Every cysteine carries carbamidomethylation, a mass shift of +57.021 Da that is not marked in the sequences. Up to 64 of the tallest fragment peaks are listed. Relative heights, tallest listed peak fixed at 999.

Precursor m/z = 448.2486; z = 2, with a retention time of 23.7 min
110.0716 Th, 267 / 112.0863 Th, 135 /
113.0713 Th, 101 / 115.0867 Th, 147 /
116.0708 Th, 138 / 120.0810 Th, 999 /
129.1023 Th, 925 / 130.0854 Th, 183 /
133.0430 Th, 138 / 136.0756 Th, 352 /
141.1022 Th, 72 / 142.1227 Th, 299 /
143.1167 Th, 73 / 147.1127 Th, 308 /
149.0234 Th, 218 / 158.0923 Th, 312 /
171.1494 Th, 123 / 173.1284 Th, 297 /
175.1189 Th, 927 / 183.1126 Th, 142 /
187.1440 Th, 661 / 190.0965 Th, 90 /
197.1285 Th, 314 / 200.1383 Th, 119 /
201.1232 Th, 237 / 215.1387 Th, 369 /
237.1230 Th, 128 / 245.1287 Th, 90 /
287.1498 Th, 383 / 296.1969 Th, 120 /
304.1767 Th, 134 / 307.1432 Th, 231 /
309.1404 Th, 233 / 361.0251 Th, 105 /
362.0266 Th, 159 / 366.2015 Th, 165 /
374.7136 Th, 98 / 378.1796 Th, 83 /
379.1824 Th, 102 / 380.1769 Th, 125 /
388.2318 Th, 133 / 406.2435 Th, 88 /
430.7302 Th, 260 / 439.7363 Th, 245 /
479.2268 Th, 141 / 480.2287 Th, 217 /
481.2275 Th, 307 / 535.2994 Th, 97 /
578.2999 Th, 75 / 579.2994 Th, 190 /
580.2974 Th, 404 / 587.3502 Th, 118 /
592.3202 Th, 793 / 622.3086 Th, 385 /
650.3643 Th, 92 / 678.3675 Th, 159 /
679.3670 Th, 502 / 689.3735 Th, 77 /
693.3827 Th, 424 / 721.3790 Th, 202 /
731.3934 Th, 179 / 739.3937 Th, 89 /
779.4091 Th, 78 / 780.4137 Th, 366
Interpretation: FRGFGGVR (confidence 99%)
Theoretical neutral mass: 894.4824 Da | Matched intensity: 36% | Protein's organism: Homo sapiens | Neutral mass: 894.483 Da
Ion assignments:
110.0716 Th, 267 "?" / 112.0863 Th, 135 "immonium R-NH3" /
113.0713 Th, 101 "?" / 115.0867 Th, 147 "?" /
116.0708 Th, 138 "?" / 120.0810 Th, 999 "immonium F" /
129.1023 Th, 925 "?" / 130.0854 Th, 183 "?" /
133.0430 Th, 138 "?" / 136.0756 Th, 352 "?" /
141.1022 Th, 72 "?" / 142.1227 Th, 299 "?" /
143.1167 Th, 73 "?" / 147.1127 Th, 308 "?" /
149.0234 Th, 218 "?" / 158.0923 Th, 312 "y1-NH3" /
171.1494 Th, 123 "?" / 173.1284 Th, 297 "?" /
175.1189 Th, 927 "y1" / 183.1126 Th, 142 "?" /
187.1440 Th, 661 "?" / 190.0965 Th, 90 "?" /
197.1285 Th, 314 "?" / 200.1383 Th, 119 "?" /
201.1232 Th, 237 "?" / 215.1387 Th, 369 "?" /
237.1230 Th, 128 "?" / 245.1287 Th, 90 "?" /
287.1498 Th, 383 "b2-NH3" / 296.1969 Th, 120 "?" /
304.1767 Th, 134 "b2" / 307.1432 Th, 231 "?" /
309.1404 Th, 233 "?" / 361.0251 Th, 105 "?" /
362.0266 Th, 159 "?" / 366.2015 Th, 165 "y7-NH3++" /
374.7136 Th, 98 "y7++" / 378.1796 Th, 83 "?" /
379.1824 Th, 102 "?" / 380.1769 Th, 125 "?" /
388.2318 Th, 133 "y4" / 406.2435 Th, 88 "?" /
430.7302 Th, 260 "?" / 439.7363 Th, 245 "p-NH3++" /
479.2268 Th, 141 "?" / 480.2287 Th, 217 "?" /
481.2275 Th, 307 "?" / 535.2994 Th, 97 "y5" /
578.2999 Th, 75 "?" / 579.2994 Th, 190 "?" /
580.2974 Th, 404 "?" / 587.3502 Th, 118 "?" /
592.3202 Th, 793 "y6" / 622.3086 Th, 385 "b6" /
650.3643 Th, 92 "?" / 678.3675 Th, 159 "?" /
679.3670 Th, 502 "?" / 689.3735 Th, 77 "?" /
693.3827 Th, 424 "a7" / 721.3790 Th, 202 "b7" /
731.3934 Th, 179 "y7-NH3" / 739.3937 Th, 89 "?" /
779.4091 Th, 78 "?" / 780.4137 Th, 366 "?"

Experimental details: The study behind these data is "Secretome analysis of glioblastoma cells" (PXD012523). Organism of origin: Homo sapiens. The sample: strain: LN308 glioblastoma cell line; material: conditioned medium (secretome); medium: serum-free DMEM; extract: ethanol-precipitated proteins, tryptic digest. The protease here was trypsin. Which instrument and fragmentation? Q Exactive and HCD.